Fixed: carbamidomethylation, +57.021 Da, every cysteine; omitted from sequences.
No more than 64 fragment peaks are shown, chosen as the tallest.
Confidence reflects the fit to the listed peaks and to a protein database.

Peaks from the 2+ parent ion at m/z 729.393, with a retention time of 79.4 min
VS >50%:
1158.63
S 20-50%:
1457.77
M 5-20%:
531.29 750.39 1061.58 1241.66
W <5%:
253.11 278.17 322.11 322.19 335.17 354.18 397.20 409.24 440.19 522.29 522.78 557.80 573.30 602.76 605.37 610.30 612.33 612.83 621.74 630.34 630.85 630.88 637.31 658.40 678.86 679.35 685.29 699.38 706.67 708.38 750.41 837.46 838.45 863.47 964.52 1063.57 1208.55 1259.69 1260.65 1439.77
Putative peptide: TPTPPTIIWEFR (very high, 99%)
Calculated monoisotopic mass: 1456.7715 Da
Bonds covered: 9 of 11
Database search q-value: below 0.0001
Neutral mass: 1456.771 Da
Stretches of unproven order: W9-E10, F11-R12
Ions assigned:
1158.63 y9
1457.77 precursor
1061.58 y8
1241.66 y10-H2O
750.39 y5
531.29 y8(2+)
678.86 y11(2+)
322.19 y2
637.31 y4
630.85 y10(2+) isotope
964.52 y7
863.47 y6
630.34 y10(2+)
1259.69 y10
397.20 b4
522.29 y8-H2O(2+)
708.38 b7
522.78 y8-NH3(2+)

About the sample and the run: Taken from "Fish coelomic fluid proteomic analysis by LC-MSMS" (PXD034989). The digestion used trypsin. Instrument for these spectra: timsTOF Pro.